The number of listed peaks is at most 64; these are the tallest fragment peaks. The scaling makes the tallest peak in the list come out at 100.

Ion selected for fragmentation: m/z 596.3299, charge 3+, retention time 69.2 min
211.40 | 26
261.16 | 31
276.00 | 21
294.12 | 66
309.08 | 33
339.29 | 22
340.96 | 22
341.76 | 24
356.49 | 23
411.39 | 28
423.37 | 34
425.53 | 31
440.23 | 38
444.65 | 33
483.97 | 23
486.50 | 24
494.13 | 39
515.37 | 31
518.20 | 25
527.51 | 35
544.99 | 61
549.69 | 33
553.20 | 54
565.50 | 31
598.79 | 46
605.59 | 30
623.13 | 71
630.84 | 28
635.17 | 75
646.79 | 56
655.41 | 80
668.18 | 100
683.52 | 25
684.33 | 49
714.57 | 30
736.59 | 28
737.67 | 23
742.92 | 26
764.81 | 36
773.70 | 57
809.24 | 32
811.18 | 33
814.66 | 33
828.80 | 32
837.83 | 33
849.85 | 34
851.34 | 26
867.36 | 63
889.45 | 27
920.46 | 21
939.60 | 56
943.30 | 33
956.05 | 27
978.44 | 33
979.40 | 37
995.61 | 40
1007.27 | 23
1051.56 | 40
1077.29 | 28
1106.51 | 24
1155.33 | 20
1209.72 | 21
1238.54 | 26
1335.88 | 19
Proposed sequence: LKPLPDQGAMLESIFK
Certainty: 99%
Modifications: none; Molecular formula: C82H135N19O23S; Cleavages seen: 12 of 15; Stretches of unproven order: D6-Q7, S13-I14, F15-K16
Annotation: 668.18: y12^2 | 623.13: y5 | 294.12: y2 | 867.36: y7 | 773.70: y14^2 | 1051.56: b10 | 995.61: y9 | 494.13: y4 | 837.83: y15^2 | 425.53: b8^2 | 736.59: y6 | 1238.54: y11 | 1106.51: y10-NH3 | 339.29: b3 | 276.00: y2-H2O | 920.46: b9

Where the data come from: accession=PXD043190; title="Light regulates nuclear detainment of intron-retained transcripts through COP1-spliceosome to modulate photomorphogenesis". Source species: Arabidopsis thaliana. Sample conditions: genotype: DCS6 overexpression (YFP tag); treatment: immunoprecipitation bait DCS6 (YFP tag). Protein digestion was performed with trypsin. These are HCD spectra acquired on Orbitrap Fusion. Low-resolution MS/MS; allow 0.5 m/z on fragment masses.